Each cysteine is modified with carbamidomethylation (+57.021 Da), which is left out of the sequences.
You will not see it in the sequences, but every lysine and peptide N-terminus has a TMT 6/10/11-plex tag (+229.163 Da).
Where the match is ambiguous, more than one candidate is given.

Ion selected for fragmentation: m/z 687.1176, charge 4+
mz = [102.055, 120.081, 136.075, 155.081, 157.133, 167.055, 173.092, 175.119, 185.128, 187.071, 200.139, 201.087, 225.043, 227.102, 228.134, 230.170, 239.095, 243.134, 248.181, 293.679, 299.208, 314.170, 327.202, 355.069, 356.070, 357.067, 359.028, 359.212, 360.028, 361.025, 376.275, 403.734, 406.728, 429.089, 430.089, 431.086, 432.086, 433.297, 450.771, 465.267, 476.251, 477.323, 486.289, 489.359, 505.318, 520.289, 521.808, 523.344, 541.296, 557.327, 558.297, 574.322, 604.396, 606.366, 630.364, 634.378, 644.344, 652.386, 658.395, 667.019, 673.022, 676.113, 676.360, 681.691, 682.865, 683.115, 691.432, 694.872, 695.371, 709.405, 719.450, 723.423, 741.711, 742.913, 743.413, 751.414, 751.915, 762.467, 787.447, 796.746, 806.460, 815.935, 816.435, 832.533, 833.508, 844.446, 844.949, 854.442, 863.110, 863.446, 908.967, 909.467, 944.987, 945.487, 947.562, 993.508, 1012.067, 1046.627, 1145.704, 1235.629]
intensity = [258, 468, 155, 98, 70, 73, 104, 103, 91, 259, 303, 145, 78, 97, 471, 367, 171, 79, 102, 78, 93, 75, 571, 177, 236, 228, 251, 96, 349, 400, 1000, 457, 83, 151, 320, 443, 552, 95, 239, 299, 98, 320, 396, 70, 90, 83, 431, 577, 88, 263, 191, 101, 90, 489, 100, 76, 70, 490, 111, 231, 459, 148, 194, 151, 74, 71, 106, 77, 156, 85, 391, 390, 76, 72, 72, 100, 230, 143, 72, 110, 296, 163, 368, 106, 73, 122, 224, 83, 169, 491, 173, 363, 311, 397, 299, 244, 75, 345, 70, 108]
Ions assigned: no assignments
Peptide matches: unknown
Neutral mass: 2744.441 Da

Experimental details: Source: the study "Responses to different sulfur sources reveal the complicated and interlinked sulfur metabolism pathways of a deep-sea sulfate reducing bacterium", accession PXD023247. The sample under study is from Oceanidesulfovibrio marinus. Cells lysed by sonication in 8 M urea; reduced, alkylated, trypsin digested; TMT labelled, pooled; high-pH reverse-phase fractionation; nanoLC-MS/MS on Q Exactive Plus, NSI positive mode, data-dependent acquisition. Experimental condition: run type: fraction series; strain: CS1; material: cells. Enzyme used for proteolysis: trypsin. Spectra from Q Exactive Plus, fragmentation method HCD.